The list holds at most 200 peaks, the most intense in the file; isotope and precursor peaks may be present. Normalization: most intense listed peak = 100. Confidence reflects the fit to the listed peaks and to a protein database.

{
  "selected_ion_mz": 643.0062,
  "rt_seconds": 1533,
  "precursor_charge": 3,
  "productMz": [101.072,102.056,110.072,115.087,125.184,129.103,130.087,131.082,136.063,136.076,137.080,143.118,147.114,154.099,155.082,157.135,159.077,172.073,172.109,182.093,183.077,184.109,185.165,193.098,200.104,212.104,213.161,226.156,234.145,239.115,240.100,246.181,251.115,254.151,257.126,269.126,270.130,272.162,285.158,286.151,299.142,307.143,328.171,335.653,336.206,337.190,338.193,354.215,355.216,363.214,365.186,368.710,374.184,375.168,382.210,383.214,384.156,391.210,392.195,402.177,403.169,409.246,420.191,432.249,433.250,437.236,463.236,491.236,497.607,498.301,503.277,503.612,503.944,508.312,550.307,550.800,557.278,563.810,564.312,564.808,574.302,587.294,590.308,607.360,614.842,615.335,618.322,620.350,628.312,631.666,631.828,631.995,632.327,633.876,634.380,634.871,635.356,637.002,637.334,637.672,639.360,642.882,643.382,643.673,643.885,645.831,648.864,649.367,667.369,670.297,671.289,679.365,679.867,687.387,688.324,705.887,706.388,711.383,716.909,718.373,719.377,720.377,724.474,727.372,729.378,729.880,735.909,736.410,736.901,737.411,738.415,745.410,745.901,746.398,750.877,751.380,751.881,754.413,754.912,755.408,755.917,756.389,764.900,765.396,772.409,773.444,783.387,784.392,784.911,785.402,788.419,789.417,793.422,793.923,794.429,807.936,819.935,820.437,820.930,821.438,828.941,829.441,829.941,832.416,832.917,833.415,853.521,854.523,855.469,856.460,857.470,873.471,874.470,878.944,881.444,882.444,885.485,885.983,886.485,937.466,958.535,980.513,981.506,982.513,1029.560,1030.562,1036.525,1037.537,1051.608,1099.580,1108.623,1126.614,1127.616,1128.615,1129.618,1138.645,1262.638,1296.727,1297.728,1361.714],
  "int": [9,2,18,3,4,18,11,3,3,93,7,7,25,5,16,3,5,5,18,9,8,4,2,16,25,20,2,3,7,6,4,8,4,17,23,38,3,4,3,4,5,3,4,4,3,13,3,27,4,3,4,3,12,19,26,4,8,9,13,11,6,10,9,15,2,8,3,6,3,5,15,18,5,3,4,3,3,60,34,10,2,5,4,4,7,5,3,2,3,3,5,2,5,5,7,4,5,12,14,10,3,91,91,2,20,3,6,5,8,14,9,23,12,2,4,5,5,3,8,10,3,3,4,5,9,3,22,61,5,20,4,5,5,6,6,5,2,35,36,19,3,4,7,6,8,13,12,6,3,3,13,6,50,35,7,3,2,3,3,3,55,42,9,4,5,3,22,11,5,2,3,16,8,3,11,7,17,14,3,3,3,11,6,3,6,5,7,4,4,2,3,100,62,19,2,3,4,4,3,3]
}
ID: QAGYPNGLPGVHPMVYVK
ID confidence: very high
PTMs: none | Elemental formula: C89H135N23O23S | Calculated mass: 1925.9822 Da | Intensity explained: 52% | Bond coverage: 15 of 17 | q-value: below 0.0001 | Protein match: Heme-binding protein A (DEACI_2838, A0A8S0Y3K4) | Residues: 387-404 | Measured neutral mass: 1925.997 Da | Residues whose order the peaks leave open: Q1-A2, G10-V11
Fragment annotation:
147.114  y1
246.181  y2
409.246  y3
508.312  y4
639.360  y5
736.410  y6
368.710  y6²⁺
873.471  y7
437.236  y7²⁺
1029.560  y9
1126.614  y10
563.810  y10²⁺
620.350  y11²⁺
1296.727  y12
648.864  y12²⁺
705.887  y13²⁺
754.413  y14²⁺
200.104  b2
257.126  b3
420.191  b4
129.103  y1-H2O
130.087  y1-NH3
745.901  y14-NH3²⁺
182.093  b2-H2O
183.077  b2-NH3
239.115  b3-H2O
240.100  b3-NH3
402.177  b4-H2O
670.297  b7-H2O
783.387  b8-H2O
937.466  b10-H2O
1036.525  b11-H2O
587.294  b12-H2O²⁺
750.877  b15-H2O²⁺
832.416  b16-H2O²⁺
101.072  a1
172.109  a2
392.195  a4
637.002  precursor-H2O³⁺
155.082  int PG
172.073  int NG
184.109  int PN-CO
212.104  int PN
254.151  int PGV
269.126  int PNG
285.158  int NGL
328.171  int PMV
375.168  int YPN
382.210  int PNGL
391.210  int PGVH
491.236  int PMVY
590.308  int PMVYV
110.072  Imm-H
136.076  Imm-Y
137.080  Imm-Y iso1
270.130  int PNG iso1
383.214  int PNGL iso1
564.312  y10²⁺ iso1
637.334  precursor-H2O³⁺ iso1
637.672  precursor-H2O³⁺ iso2
649.367  y12²⁺ iso1
706.388  y13²⁺ iso1
737.411  y6 iso1
738.415  y6 iso2
746.398  y14-NH3²⁺ iso1
751.380  b15-H2O²⁺ iso1
751.881  b15-H2O²⁺ iso2
754.912  y14²⁺ iso1
755.408  y14²⁺ iso2
784.392  b8-H2O iso1
785.402  b8-H2O iso2
832.917  b16-H2O²⁺ iso1
833.415  b16-H2O²⁺ iso2
874.470  y7 iso1
1030.562  y9 iso1
1037.537  b11-H2O iso1
1127.616  y10 iso1
1128.615  y10 iso2
1129.618  y10 iso3
1297.728  y12 iso1

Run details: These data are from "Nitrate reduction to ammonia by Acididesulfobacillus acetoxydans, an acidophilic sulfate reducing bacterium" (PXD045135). The sample was taken from Acididesulfobacillus acetoxydans. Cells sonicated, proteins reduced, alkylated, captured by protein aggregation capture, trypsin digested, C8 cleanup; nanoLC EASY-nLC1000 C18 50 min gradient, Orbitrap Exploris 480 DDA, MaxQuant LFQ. Recorded for this sample: strain: DSM 29876; material: cells; medium: anoxic basal medium with glycerol and yeast extract; time: mid-exponential phase; treatment: nitrate as electron acceptor (20 mM nitrate). Proteolysis: trypsin. The instrument was Orbitrap Exploris 480, and the fragmentation method was HCD.